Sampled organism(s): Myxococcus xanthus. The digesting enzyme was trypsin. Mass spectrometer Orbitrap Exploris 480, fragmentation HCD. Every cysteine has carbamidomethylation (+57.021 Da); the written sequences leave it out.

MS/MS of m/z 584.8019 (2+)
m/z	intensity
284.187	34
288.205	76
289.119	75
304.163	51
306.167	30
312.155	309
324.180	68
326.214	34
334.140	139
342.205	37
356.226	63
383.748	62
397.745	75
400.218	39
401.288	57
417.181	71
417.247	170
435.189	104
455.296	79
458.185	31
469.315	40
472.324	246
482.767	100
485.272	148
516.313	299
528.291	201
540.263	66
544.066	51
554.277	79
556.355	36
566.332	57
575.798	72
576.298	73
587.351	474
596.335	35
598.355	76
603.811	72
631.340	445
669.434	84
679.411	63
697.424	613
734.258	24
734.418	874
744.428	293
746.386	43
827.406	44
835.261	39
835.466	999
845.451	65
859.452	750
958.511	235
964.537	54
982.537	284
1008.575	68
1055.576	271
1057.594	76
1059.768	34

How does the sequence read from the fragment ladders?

Precursor at m/z 584.8019 and 2+, hence neutral mass 1167.589 Da.

Here is the y series, read from the C-terminus and starting from water plus a proton (19.018):
y2 288.205: +269.187 = a gap, perhaps L/I + R
y3 401.288: +113.083 = L/I
y4 472.324: +71.036 = A
y5 587.351: +115.027 = D
y6 734.418: +147.067 = F
y7 835.466: +101.048 = T
y8 982.537: +147.071 = F
Intact peptide (MH+) less the final y ion: 186.06 = a gap, perhaps W, or A + D, or E + G

b ladder (N-terminus first), start = proton (1.007):
b? 334.140: +333.133 = a gap, perhaps F + W, or M(+15.99) + W
b? 435.189: +101.049 = T

Combined: [186.06 Da]FTFDAL[269.187 Da]. These steps give only the mass of each gap. Each L may be isoleucine.

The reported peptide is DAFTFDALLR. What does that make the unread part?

The gap of 186.06 is DA, calculated 186.064.
The gap of 269.187 is LR, calculated 269.185.
Its calculated mass is 1167.592 Da, and the precursor gives 1167.589.

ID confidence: 0.99
Fragment matches: 288.205 -> y(2), 334.140 -> b(3), 401.288 -> y(3), 417.181 -> b(4)-H2O, 435.189 -> b(4), 455.296 -> y(4)-NH3, 472.324 -> y(4), 482.767 -> y(8)-H2O^2, 575.798 -> precursor-H2O^2, 576.298 -> precursor-NH3^2, 587.351 -> y(5), 734.418 -> y(6), 835.466 -> y(7), 964.537 -> y(8)-H2O, 982.537 -> y(8)
Another precursor seems to contribute: GGKLEVLPVDLDVLER, charge 3, m/z 584.67; its peaks: 304.163 -> y(2), 417.247 -> y(3), 485.272 -> b(5), 516.313 -> y(4), 631.340 -> y(5), 697.424 -> b(7), 744.428 -> y(6), 859.452 -> y(7), 1008.575 -> b(10), 1055.576 -> y(9)